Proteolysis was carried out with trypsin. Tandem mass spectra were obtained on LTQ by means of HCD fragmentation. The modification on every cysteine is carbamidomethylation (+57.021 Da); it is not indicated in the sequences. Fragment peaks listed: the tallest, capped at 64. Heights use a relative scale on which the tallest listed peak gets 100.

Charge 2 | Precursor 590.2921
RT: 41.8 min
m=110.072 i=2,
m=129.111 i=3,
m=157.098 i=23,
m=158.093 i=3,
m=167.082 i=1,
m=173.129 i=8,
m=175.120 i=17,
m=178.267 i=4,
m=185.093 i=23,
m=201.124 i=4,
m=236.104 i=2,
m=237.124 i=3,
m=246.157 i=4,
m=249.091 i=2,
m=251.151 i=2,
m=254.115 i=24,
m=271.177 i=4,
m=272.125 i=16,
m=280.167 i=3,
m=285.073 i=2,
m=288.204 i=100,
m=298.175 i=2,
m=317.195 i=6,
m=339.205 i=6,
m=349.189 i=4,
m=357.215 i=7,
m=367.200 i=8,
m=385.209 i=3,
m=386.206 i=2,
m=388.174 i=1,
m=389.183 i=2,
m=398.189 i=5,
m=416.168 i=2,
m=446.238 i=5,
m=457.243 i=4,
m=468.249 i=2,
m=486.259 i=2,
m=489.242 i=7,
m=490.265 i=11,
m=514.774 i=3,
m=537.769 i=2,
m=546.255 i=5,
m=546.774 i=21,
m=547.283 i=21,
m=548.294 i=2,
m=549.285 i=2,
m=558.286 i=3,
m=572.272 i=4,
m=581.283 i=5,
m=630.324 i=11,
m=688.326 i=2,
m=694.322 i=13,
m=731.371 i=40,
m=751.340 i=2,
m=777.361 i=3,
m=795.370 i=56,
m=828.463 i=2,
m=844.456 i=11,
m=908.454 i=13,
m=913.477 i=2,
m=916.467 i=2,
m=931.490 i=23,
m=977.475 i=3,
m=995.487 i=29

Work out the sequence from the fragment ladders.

The precursor ion (m/z 590.2921, charge 2+) has a neutral mass of 1178.570 Da.

The y series is read from the C-terminus and starts from water plus a proton (19.018):
y1 175.120: +156.102 = R
y2 246.157: +71.037 = A
y3 317.195: +71.038 = A
y4 446.238: +129.043 = E
y5 547.283: +101.045 = T
y6 694.322: +147.039 = M(+15.99)
y7 795.370: +101.048 = T
y8 908.454: +113.084 = L/I
y9 995.487: +87.033 = S
From the end of the y ladder to the whole peptide (MH+): 184.09 = a gap (could be P + S, in either order)

From the N-terminus, the b series, with one proton (1.007) as its origin:
b2 185.093: +184.086 = a gap (could be P + S, in either order)
b3 272.125: +87.032 = S
b4 385.209: +113.084 = L/I
b5 486.259: +101.050 = T

Partial sequence: [184.086]SLTM[+15.9949]TEAAR. Any L could be I.

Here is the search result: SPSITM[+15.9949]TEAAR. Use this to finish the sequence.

SP accounts for the 184.086 gap (calc. 184.085).
The whole peptide comes to 1178.560 Da, against 1178.570 measured.

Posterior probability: 99%
What each peak is:
a2: 157.098
y1-NH3: 158.093
b2-H2O: 167.082
internal-SI-CO: 173.129
y1: 175.120
b2: 185.093
internal-SI: 201.124
y2: 246.157
internal-TM[+15.9949]: 249.091
b3-H2O: 254.115
b3: 272.125
internal-PSI-H2O: 280.167
internal-PSI: 298.175
y3: 317.195
a4: 357.215
b4-H2O: 367.200
b4: 385.209
y7-H2O(2+): 389.183
y7(2+): 398.189
y4: 446.238
b5-H2O: 468.249
b5: 486.259
y9-H2O(2+): 489.242
y10-CH4SO(2+): 514.774
y10-H2O(2+): 537.769
y10(2+): 546.774
y5: 547.283
parent-H2O(2+): 581.283
y6-CH4SO: 630.324
y6: 694.322
y7-CH4SO: 731.371
y7-H2O: 777.361
y7: 795.370
y8-CH4SO: 844.456
y8: 908.454
y9-CH4SO: 931.490
y9-H2O: 977.475
y9: 995.487